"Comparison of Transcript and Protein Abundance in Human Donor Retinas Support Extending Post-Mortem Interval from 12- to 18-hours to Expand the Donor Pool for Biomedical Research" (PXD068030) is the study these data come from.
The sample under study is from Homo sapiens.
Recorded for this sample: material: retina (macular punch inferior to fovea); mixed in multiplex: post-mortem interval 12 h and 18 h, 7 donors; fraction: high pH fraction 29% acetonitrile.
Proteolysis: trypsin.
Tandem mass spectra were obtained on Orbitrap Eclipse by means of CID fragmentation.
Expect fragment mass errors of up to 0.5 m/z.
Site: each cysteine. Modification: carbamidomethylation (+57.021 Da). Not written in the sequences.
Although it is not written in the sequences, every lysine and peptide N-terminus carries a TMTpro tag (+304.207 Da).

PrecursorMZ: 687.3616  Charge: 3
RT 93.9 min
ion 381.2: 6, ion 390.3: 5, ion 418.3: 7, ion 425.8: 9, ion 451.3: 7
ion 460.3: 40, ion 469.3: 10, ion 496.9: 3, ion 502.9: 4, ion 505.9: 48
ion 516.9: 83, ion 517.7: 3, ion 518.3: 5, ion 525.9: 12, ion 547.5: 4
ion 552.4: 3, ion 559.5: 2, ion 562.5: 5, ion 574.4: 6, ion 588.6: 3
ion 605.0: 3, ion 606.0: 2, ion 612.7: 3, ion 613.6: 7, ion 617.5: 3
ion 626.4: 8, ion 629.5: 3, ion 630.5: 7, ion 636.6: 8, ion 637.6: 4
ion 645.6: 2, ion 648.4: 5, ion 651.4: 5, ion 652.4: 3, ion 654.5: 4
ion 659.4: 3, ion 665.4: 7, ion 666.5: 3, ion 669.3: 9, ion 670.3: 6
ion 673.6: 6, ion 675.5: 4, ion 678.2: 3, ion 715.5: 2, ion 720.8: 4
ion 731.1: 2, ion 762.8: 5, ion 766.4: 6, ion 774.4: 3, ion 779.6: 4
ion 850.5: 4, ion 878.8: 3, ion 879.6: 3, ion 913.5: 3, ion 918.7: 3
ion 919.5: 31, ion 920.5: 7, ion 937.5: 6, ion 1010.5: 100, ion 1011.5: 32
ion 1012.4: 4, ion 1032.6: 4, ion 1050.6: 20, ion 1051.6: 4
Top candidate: ELTMASLPFTFDVER (near certain)
PTMs: only the fixed ones; Formula: C87[13C]7H147N19[15N]2O28S; Calculated mass: 2059.0621 Da; Precursor mass error: +0.4 ppm; Matched intensity: 63%; Bond coverage: 7 of 14; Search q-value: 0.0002; Protein's organism: Homo sapiens; Order not fixed by the main ion series: E1-A5, D12-R15
Matched peaks: y8 1010.5, b7-H2O(2+) 516.9, y8(2+) 505.9, y8 M+1 1011.5, b6-H2O 919.5, b7 1050.6, b7(2+) 525.9, b6(2+) 469.3, b5(2+) 425.8, y5 665.4, b6-H2O M+1 920.5, b6 937.5, y6 766.4, y4 518.3, b7 M+1 1051.6, b5 850.5, y5 M+1 666.5, y7 913.5